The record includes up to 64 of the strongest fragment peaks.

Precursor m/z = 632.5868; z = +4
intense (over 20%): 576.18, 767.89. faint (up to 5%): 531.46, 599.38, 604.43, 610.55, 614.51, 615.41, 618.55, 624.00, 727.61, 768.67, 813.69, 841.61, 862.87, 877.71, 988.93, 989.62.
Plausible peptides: unidentified

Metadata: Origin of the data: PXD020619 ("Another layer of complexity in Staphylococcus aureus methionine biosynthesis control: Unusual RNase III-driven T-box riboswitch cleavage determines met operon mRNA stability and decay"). The biological source of the sample is Staphylococcus aureus subsp. aureus str. Newman. The protease used was trypsin. Low-resolution MS/MS; allow 0.5 m/z on fragment masses.